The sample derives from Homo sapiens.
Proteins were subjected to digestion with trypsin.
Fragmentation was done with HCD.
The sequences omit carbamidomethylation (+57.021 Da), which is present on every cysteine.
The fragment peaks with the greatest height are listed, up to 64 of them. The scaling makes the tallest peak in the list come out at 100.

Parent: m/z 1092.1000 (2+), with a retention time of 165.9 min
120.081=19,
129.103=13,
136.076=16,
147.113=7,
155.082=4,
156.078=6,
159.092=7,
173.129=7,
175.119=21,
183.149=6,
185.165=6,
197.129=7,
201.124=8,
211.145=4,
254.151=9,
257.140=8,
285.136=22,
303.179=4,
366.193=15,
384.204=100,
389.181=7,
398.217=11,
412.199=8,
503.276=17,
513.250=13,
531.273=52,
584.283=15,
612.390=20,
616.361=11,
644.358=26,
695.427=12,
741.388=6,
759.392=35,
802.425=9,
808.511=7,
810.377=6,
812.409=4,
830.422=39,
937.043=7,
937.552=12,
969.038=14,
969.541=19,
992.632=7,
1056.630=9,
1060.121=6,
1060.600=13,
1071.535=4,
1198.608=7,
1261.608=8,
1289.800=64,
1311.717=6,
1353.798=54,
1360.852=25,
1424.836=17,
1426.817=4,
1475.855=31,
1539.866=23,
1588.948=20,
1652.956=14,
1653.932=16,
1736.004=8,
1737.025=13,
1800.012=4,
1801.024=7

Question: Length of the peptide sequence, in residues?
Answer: Number of residues: 19.

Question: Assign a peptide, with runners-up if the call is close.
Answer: FVHFIDAPSLALIM(ox)PIVQR
Estimated confidence: 0.99

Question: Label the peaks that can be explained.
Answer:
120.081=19 [Imm-F],
129.103=13 [?],
136.076=16 [?],
147.113=7 [?],
155.082=4 [?],
156.078=6 [?],
159.092=7 [?],
173.129=7 [int SL-CO],
175.119=21 [y1],
183.149=6 [int PI-CO],
185.165=6 [?],
197.129=7 [?],
201.124=8 [int SL],
211.145=4 [int PI],
254.151=9 [?],
257.140=8 [int HF-CO],
285.136=22 [int HF],
303.179=4 [y2],
366.193=15 [b3-H2O],
384.204=100 [b3],
389.181=7 [?],
398.217=11 [int HFI],
412.199=8 [?],
503.276=17 [a4],
513.250=13 [int HFID],
531.273=52 [b4],
584.283=15 [?],
612.390=20 [y5],
616.361=11 [a5],
644.358=26 [b5],
695.427=12 [y6-CH4SO],
741.388=6 [?],
759.392=35 [b6],
802.425=9 [a7],
808.511=7 [y7-CH4SO],
810.377=6 [?],
812.409=4 [b7-H2O],
830.422=39 [b7],
937.043=7 [y17-CH4SO 2+],
937.552=12 [y17-CH4SO 2+ iso1],
969.038=14 [y17 2+],
969.541=19 [y17 2+ iso1],
992.632=7 [y9-CH4SO],
1056.630=9 [y9],
1060.121=6 [?],
1060.600=13 [?],
1071.535=4 [?],
1198.608=7 [?],
1261.608=8 [?],
1289.800=64 [y12-CH4SO],
1311.717=6 [b12],
1353.798=54 [y12],
1360.852=25 [?],
1424.836=17 [y13],
1426.817=4 [?],
1475.855=31 [y14-CH4SO],
1539.866=23 [y14],
1588.948=20 [y15-CH4SO],
1652.956=14 [y15],
1653.932=16 [?],
1736.004=8 [?],
1737.025=13 [?],
1800.012=4 [y16],
1801.024=7 [y16 iso1]

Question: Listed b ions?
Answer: b3, b4, b5, b6, b7 and b12.